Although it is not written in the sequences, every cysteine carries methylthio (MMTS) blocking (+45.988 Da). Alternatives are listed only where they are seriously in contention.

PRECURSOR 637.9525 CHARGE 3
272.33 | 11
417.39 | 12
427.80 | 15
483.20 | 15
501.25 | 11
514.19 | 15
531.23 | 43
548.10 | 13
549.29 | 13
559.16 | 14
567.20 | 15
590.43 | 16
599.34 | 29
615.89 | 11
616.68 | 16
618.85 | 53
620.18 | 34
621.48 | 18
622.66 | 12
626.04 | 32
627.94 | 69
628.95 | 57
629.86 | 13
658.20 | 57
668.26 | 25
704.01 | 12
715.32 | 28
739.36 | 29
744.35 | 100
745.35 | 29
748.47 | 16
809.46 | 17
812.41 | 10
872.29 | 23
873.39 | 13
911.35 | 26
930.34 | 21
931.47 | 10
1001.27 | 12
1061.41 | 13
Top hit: CPAVAAVGPVEGM[+15.9949]TDYNR [99%]
PTMs: oxidation on M13; Theoretical neutral mass: 1910.8325 Da; Error: +1.7 ppm; Cleavages seen: 8 of 17; From protein: Mitochondrial-processing peptidase subunit beta (BEMITA_LOCUS2702, A0A9P0C9D3); Residues: 450-467; Observed mass: 1910.836 Da
Marked peaks: 501.25 (y8(2+)); 531.23 (a6); 559.16 (b6); 567.20 (y4); 599.34 (y10(2+)); 618.85 (y11-H2O(2+)); 627.94 (y11(2+)); 658.20 (b7); 668.26 (y5); 715.32 (b8); 739.36 (y14-H2O(2+)); 748.47 (y14(2+)); 812.41 (b9 or b16(2+)); 872.29 (y7); 873.39 (y7+i); 911.35 (b10); 1001.27 (y8)

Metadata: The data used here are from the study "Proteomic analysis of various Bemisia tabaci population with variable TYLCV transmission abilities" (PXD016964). The analysed material came from Bemisia tabaci. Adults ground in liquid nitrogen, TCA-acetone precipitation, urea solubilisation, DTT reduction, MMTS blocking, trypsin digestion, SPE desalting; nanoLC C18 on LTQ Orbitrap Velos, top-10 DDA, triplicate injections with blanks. Sample details: material: whole adult insects; medium: cotton seedlings. The digest was prepared with trypsin. The instrument used was LTQ Orbitrap Velos. Low-resolution MS/MS; allow 0.5 m/z on fragment masses.